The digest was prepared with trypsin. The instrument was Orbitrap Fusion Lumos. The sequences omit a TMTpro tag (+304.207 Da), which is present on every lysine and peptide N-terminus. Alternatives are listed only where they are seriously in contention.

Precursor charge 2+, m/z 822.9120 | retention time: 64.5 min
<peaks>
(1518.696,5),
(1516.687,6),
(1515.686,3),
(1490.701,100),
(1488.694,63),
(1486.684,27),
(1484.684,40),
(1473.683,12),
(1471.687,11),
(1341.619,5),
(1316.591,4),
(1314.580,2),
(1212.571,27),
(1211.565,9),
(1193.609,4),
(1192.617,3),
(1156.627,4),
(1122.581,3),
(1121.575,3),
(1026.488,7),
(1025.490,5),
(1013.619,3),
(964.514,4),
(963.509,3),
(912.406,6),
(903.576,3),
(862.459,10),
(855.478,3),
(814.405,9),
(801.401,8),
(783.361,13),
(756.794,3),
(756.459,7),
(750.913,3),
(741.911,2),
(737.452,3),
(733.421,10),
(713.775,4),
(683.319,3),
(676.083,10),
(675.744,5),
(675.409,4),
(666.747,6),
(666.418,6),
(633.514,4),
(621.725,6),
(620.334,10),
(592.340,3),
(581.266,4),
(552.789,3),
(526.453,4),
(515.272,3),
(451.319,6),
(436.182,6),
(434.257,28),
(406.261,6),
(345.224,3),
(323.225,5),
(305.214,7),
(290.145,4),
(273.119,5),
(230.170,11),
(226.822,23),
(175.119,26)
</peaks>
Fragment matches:
175.119 → y1 +R
290.145 → y2 +D
581.266 → y5 +GAY
783.361 → y7 +TT
912.406 → y8 +E
1025.490 → y9 +L
1211.565 → y10 +W
434.257 → b1 +E
620.334 → b2 +W
733.421 → b3 +L
862.459 → b4 +E
963.509 → b5 +T
1121.575 → b7 +TG
1192.617 → b8 +A
273.119 → y2-NH3
436.182 → y3-NH3
406.261 → a1
592.340 → a2
814.405 → parent-NH3^2
305.214 → tag ion
964.514 → b5 M+1
1122.581 → b7 M+1
Putative peptide: EWLETTGAYDR - 99%
PTMs: only the fixed ones | Calculated mass: 1643.8116 Da | Error: -1.3 ppm | Explained intensity: 28% | Bond coverage: 10 of 10 | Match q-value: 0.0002 | Neutral mass: 1643.809 Da